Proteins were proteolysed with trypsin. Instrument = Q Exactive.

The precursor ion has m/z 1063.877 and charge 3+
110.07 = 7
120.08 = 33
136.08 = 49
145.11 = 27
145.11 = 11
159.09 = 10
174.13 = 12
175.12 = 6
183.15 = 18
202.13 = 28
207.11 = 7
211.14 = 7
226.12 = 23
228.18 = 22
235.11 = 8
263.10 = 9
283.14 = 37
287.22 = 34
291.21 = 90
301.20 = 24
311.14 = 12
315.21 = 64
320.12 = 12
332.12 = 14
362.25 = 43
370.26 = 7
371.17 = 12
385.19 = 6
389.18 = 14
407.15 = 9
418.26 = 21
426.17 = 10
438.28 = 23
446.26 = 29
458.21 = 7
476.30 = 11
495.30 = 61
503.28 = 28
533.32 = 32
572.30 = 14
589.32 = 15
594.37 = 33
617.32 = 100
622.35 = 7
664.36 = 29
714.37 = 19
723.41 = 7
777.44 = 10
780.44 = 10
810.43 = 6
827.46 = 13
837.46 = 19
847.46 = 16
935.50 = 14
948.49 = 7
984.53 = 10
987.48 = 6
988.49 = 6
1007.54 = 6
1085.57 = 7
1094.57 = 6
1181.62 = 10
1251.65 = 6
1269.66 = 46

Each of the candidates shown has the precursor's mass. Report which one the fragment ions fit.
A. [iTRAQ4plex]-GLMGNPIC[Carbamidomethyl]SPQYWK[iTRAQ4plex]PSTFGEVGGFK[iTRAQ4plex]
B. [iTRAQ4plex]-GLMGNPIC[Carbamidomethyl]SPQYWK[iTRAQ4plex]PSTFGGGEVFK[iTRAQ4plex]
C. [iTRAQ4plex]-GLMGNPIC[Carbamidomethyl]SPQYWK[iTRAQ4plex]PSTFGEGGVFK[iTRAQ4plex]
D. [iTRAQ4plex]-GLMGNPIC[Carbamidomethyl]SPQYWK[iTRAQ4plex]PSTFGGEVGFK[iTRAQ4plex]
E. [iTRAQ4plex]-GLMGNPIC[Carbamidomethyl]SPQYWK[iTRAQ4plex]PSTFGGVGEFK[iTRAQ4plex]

D, namely [iTRAQ4plex]-GLMGNPIC[Carbamidomethyl]SPQYWK[iTRAQ4plex]PSTFGGEVGFK[iTRAQ4plex]. b and y ions matched: 16 for A, 16 for B, 16 for C, 18 for D and 16 for E.

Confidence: very high
Assigned peaks: immonium F 120.08 | immonium Y 136.08 | immonium W 159.09 | int(PI-CO) 183.15 | b1 202.13 | int(PI) 211.14 | int(PQ) 226.12 | a2 287.22 | y1 291.21 | b2 315.21 | int(K[iTRAQ4plex]P) 370.26 | int(PIC[Carbamidomethyl]) 371.17 | int(PQY) 389.18 | a3 418.26 | y2 438.28 | b3 446.26 | int(PIC[Carbamidomethyl]S) 458.21 | y3 495.30 | b4 503.28 | a5 589.32 | y4 594.37 | b5 617.32 | int(YWK[iTRAQ4plex]) 622.35 | b6 714.37 | y5 723.41 | y6 780.44 | b7-NH3 810.43 | b7 827.46 | y7 837.46 | int(PQYWK[iTRAQ4plex]) 847.46 | y8 984.53 | b8 987.48 | b8 iso1 988.49 | y9 1085.57 | y11-H2O 1251.65 | y11 1269.66